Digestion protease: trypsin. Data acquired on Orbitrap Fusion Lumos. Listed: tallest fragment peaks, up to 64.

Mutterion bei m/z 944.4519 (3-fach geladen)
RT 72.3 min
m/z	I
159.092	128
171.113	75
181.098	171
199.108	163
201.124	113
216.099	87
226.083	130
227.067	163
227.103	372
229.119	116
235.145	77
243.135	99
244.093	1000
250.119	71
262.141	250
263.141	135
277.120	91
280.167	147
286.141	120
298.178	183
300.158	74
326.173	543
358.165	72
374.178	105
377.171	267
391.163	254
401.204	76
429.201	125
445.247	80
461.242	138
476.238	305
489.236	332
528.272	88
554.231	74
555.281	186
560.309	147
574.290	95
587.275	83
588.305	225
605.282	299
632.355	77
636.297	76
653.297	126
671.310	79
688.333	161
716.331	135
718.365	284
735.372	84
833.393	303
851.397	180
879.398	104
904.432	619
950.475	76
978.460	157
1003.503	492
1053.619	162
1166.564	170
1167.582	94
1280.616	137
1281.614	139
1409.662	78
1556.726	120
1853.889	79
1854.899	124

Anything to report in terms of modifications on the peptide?
Yes. Modification entry: deamidation on N23.

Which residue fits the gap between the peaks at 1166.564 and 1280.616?
The observed gap, 114.052, agrees with the residue mass of asparagine (N), 114.043.

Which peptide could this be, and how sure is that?
DQFPEVYVPTVFENYVADIEVDN(+0.98)K
Estimated confidence: firm

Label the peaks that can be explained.
- y2, 262.141
- y3, 377.171
- y4, 476.238
- y5, 605.282
- y6, 718.365
- y7, 833.393
- y8, 904.432
- y9, 1003.503
- y10, 1166.564
- y11, 1280.616
- y12, 1409.662
- y13, 1556.726
- y16, 1853.889
- b2, 244.093
- b3, 391.163
- b6, 716.331
- b7, 879.398
- b8, 978.460
- y5-H2O, 587.275
- b2-H2O, 226.083
- b2-NH3, 227.067
- a2, 216.099
- a6, 688.333
- a7, 851.397
- internal-VA, 171.113
- internal-PT-H2O, 181.098
- internal-PT, 199.108
- internal-TV, 201.124
- internal-PE, 227.103
- internal-EV, 229.119
- internal-VY-CO, 235.145
- internal-IE, 243.135
- internal-VY, 263.141
- internal-FE, 277.120
- internal-VPT-H2O, 280.167
- internal-VAD, 286.141
- internal-VPT, 298.178
- internal-ADI, 300.158
- internal-PEV, 326.173
- internal-DIE, 358.165
- internal-ADIE, 429.201
- internal-PTVF, 445.247
- internal-YVPT, 461.242
- internal-PEVY, 489.236
- internal-FENY, 554.231
- internal-PTVFE, 574.290
- internal-PEVYV, 588.305
- y11+i, 1281.614
- y16+i, 1854.899

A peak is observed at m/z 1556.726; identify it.
The ion observed at m/z 1556.726 is y13. It represents the last 13 residues (FENYVADIEVDNK), charge 1+.